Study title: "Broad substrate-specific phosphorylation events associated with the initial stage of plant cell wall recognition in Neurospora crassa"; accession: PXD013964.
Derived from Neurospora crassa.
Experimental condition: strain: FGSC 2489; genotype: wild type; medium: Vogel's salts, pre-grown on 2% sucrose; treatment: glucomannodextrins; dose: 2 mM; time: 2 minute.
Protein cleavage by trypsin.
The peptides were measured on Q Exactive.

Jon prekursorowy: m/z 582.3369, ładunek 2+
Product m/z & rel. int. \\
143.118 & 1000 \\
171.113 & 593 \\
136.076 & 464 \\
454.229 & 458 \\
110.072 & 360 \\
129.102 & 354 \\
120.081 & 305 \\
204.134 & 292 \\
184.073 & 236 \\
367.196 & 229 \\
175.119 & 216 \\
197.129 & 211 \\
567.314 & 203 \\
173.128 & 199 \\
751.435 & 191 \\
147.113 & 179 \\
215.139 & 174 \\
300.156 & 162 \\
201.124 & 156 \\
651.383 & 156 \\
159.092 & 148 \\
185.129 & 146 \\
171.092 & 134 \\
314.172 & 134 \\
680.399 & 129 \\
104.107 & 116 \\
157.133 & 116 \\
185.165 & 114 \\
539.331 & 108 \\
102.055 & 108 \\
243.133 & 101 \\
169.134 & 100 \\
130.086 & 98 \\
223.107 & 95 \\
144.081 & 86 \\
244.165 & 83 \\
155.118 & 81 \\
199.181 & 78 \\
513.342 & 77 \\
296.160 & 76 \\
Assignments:
147.11: y1
204.13: y2
367.20: y3
454.23: y4
567.31: y5
680.40: y6
751.44: y7
171.11: b2
300.16: b3
129.10: y1-H2O
130.09: y1-NH3
143.12: a2
157.13: int(LA-CO)
173.13: int(IS-CO)
185.13: int(LA)
201.12: int(IS)
215.14: int(EL-CO)
243.13: int(EL)
296.16: int(ELA-H2O)
314.17: int(ELA)
102.06: immonium E
136.08: immonium Y
Putative peptide: AVELALISYGK (almost certain, 99%)
Modifications: none; Elemental formula: C54H90N12O16; Explained intensity: 67%; Backbone bonds with an ion: 9 of 10; Source protein: Short chain dehydrogenase (NCU02018, Q7SFL4); Precursor neutral mass: 1162.659 Da